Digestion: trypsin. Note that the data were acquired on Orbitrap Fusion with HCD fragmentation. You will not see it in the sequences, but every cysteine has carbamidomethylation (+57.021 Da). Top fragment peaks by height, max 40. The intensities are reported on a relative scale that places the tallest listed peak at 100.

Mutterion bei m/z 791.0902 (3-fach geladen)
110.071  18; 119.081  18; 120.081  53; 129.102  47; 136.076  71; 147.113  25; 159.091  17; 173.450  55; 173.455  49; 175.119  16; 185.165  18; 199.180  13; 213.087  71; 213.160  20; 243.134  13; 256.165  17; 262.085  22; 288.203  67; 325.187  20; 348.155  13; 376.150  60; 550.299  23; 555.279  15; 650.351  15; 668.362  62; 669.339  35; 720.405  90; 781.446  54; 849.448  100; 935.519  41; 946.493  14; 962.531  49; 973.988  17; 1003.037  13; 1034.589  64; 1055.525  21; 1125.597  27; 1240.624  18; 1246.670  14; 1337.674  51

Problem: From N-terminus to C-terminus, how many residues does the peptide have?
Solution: The peptide has 21 residues.

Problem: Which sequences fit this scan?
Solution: IPNLTELPGVPDYIEGIFDLR
Chance of being right: 99%

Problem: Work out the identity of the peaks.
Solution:
120.081,immonium F
136.076,immonium Y
175.119,y1
213.087,int(PD)
243.134,int(EL)
288.203,y2
325.187,b3
376.150,int(PDY)
550.299,y4
555.279,int(PNLTE)
650.351,b6-H2O
668.362,b6
669.339,y11++
720.405,y6
781.446,b7
849.448,y7
935.519,b9
962.531,y8
1034.589,b10
1125.597,y9
1240.624,y10
1246.670,b12
1337.674,y11

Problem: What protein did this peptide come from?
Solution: Chemotaxis protein CheV (cheV, A0AA86E1B3, Sulfurospirillum multivorans), residues 47 to 67.

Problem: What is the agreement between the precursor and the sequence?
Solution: Error +0.7 ppm vs. calculated m/z 791.0896.